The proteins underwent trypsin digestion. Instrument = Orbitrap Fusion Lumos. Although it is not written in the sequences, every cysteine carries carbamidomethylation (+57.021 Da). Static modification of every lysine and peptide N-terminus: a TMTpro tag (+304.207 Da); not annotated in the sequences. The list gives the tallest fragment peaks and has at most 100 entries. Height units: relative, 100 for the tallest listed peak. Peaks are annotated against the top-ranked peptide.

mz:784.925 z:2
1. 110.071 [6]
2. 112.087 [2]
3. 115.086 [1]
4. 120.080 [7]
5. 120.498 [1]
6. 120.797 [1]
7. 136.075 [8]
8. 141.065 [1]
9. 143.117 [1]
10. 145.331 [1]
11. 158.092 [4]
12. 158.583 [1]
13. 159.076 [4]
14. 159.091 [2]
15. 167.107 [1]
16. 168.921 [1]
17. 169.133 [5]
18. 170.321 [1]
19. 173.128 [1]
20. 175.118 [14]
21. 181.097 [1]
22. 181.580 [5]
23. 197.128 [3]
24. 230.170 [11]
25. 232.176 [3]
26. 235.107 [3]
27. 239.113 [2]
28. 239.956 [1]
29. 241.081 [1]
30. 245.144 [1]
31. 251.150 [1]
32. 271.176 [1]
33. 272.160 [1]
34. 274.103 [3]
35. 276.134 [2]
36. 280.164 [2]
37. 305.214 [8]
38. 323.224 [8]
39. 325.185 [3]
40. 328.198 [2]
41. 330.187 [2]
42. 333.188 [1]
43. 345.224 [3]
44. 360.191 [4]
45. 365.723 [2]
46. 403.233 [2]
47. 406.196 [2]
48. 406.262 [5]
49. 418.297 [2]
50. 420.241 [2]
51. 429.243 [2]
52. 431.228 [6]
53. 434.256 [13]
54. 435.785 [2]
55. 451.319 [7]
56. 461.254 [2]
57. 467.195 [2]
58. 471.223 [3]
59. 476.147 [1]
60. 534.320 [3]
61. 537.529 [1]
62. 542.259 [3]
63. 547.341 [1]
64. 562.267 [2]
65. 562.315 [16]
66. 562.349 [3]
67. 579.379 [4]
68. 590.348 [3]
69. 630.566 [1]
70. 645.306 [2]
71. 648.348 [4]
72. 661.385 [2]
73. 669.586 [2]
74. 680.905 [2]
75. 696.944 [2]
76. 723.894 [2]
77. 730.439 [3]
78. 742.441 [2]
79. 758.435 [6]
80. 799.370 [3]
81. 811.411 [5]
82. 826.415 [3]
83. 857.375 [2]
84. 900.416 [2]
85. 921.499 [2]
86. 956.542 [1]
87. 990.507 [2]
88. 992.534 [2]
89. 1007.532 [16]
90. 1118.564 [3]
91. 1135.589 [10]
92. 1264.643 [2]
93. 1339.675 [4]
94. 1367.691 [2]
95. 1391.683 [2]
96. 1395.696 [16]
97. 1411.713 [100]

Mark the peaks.
562.315 b2, 1007.532 y9, 175.118 y1, 434.256 b1, 1135.589 y10, 305.214 tag ion, 136.075 Y immonium, 758.435 b4, 431.228 internal PVYA, 406.262 a1, 811.411 y7, 360.191 internal PVY, 158.092 y1-17, 648.348 y6, 1118.564 y10-17, 325.185 internal QPV, 534.320 a2, 345.224 y3, 730.439 a4, 990.507 y9-17, 921.499 b5, 328.198 y3-17, 112.087 R-17 immonium, 992.534 b6, 429.243 y4-17, 467.195 internal YAMT, 562.267 internal PVYAM, 271.176 y2-17, 272.160 internal TGL

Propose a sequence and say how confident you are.
* EQPVYAMTGLR (almost certain)

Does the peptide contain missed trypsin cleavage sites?
No, none.